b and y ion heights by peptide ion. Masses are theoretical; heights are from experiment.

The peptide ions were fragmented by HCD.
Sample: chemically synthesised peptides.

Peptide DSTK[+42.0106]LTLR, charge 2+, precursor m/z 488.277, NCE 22
175.119 21 y1+
203.066 19 b2+
288.203 24 y2+
304.114 3 b3+
336.724 13 y5++
387.248 97 y6++
389.251 65 y3+
430.764 16 y7++
474.219 15 b4+
502.335 100 y4+
587.304 11 b5+
672.440 64 y5+
688.351 5 b6+
773.488 47 y6+

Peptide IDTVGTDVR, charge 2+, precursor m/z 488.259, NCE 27
175.119 3 y1+
229.118 45 b2+
274.187 43 y2+
323.680 2 y6++
330.166 25 b3+
374.203 4 y7++
389.214 3 y3+
429.234 2 b4+
490.262 7 y4+
547.283 100 y5+
646.352 26 y6+
747.400 46 y7+
862.427 27 y8+

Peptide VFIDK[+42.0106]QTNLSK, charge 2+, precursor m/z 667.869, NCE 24
147.113 12 y1+
234.145 33 y2+
247.144 92 b2+
347.229 12 y3+
360.228 14 b3+
430.745 7 y7++
461.272 13 y4+
475.255 7 b4+
488.259 9 y8++
544.801 74 y9++
562.320 21 y5+
618.335 35 y10++
645.361 14 b5+
690.378 29 y6+
773.419 7 b6+
860.484 28 y7+
874.467 4 b7+
975.511 100 y8+
988.510 5 b8+
1088.595 99 y9+
1101.594 17 b9+
1188.626 4 b10+
1235.663 6 y10+

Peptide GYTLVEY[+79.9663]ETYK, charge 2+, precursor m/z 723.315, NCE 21
147.113 5 y1+
221.092 13 b2+
310.176 5 y2+
322.140 46 b3+
411.224 4 y3+
435.224 30 b4+
506.207 6 y7++
534.292 33 b5+
540.266 5 y4+
562.749 8 y8++
613.273 46 y9++
663.335 9 b6+
694.805 4 y10++
783.296 29 y5+
906.365 2 b7+
912.339 95 y6+
1011.407 100 y7+
1035.407 2 b8+
1124.491 33 y8+
1136.455 3 b9+
1225.539 11 y9+
1299.518 2 b10+

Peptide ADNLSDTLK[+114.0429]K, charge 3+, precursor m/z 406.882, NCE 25
147.113 15 y1+
187.071 48 b2+
251.671 2 y3++
301.114 34 b3+
302.195 6 y4++
359.708 3 y5++
389.251 48 y2+
403.224 14 y6++
414.198 11 b4+
459.766 20 y7++
501.230 2 b5+
502.335 32 y3+
516.788 7 y8++
574.301 5 y9++
603.382 37 y4+
616.257 5 b6+
717.305 5 b7+
718.409 44 y5+
805.441 100 y6+
918.525 12 y7+

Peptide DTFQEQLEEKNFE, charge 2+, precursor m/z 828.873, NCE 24
148.060 26 y1+
217.082 27 b2+
295.129 100 y2+
364.150 17 b3+
409.172 20 y3+
492.209 42 b4+
537.267 66 y4+
621.251 54 b5+
624.791 16 b10++
647.302 22 y10++
666.309 54 y5+
681.812 51 b11++
720.836 27 y11++
749.310 37 b6+
755.346 100 b12++
795.352 63 y6+
862.394 46 b7+
908.436 44 y7+
991.437 26 b8+
1036.495 28 y8+
1120.479 23 b9+
1165.537 36 y9+
1248.574 9 b10+
1293.596 10 y10+
1362.617 20 b11+

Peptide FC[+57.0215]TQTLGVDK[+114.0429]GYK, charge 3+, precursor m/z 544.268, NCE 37
147.113 19 y1+
308.106 36 b2+
310.176 9 y2+
362.685 1 y5++
367.198 35 y3+
409.154 11 b3+
412.219 3 y6++
537.213 12 b4+
609.336 47 y4+
638.260 18 b5+
661.314 2 b11++
724.362 64 y5+
808.366 1 b7+
823.431 30 y6+
880.452 100 y7+
993.536 14 y8+
1094.584 12 y9+

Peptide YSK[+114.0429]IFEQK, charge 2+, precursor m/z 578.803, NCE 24
147.113 43 y1+
251.103 28 b2+
275.171 47 y2+
404.214 32 y3+
453.756 71 y6++
493.241 53 b3+
497.272 80 y7++
551.282 83 y4+
606.325 51 b4+
664.366 100 y5+
753.393 20 b5+
882.436 32 b6+
906.504 87 y6+
993.536 65 y7+
1010.494 24 b7+

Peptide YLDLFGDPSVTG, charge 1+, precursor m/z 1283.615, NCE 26
392.182 42 b3+
460.240 100 y5+
505.266 21 b4+
575.267 11 y6+
632.289 11 y7+
652.334 28 b5+
779.357 19 y8+
824.383 82 b7+
1008.467 29 b9+
1107.536 28 b10+
1208.583 18 b11+

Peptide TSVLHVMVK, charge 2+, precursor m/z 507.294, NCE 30
147.113 57 y1+
189.087 52 b2+
246.181 22 y2+
288.155 25 b3+
307.178 16 y5++
363.720 26 y6++
377.222 23 y3+
401.239 2 b4+
413.254 45 y7++
456.770 46 y8++
476.290 44 y4+
538.298 16 b5+
613.349 84 y5+
637.367 26 b6+
726.433 100 y6+
768.407 28 b7+
825.502 57 y7+
867.476 15 b8+
912.534 16 y8+